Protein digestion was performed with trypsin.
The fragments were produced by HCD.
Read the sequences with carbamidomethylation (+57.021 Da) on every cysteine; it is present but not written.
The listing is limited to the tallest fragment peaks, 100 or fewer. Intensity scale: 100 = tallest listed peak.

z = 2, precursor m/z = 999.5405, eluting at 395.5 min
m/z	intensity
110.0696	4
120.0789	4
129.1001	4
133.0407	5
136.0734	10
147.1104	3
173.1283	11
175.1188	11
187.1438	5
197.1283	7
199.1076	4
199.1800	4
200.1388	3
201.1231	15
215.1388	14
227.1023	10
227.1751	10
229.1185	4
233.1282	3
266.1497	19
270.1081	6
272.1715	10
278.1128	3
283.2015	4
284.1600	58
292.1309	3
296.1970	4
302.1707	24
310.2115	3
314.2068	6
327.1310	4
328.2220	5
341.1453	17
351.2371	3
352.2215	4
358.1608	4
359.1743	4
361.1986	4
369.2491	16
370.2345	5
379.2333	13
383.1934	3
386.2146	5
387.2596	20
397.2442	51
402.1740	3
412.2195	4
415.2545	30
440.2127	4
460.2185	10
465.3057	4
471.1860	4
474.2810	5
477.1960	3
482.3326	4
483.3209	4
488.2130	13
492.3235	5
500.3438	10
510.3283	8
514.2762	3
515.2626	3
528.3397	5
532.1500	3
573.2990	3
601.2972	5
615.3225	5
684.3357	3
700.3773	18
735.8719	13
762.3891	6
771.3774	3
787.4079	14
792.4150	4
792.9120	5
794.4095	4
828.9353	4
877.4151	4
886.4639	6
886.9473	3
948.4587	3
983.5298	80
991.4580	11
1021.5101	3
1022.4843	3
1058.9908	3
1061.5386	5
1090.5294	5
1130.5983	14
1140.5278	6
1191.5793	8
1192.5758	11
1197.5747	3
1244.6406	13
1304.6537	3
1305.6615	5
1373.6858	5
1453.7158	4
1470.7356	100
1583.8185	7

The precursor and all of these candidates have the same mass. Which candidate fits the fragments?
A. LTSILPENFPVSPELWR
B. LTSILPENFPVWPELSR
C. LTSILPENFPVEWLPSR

A, sequence LTSILPENFPVSPELWR.

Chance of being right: 99%
Fragment annotation:
  175.1188 y1
  361.1986 y2
  474.2810 y3
  700.3773 y5
  787.4079 y6
  983.5298 y8
  1130.5983 y9
  1244.6406 y10
  1373.6858 y11
  1470.7356 y12
  735.8719 y12^2
  1583.8185 y13
  792.4150 y13^2
  215.1388 b2
  302.1707 b3
  415.2545 b4
  528.3397 b5
  1453.7158 y12-NH3
  197.1283 b2-H2O
  284.1600 b3-H2O
  397.2442 b4-H2O
  510.3283 b5-H2O
  187.1438 a2
  387.2596 a4
  500.3438 a5
  173.1283 SI-CO internal
  199.1076 PE-CO internal
  199.1800 IL-CO internal
  201.1231 SI internal
  227.1023 PE internal
  227.1751 IL internal
  296.1970 SIL-H2O internal
  314.2068 SIL internal
  341.1453 PEN internal
  488.2130 PENF internal
  684.3357 PENFPV internal
  120.0789 immonium F
  792.9120 y13^2+i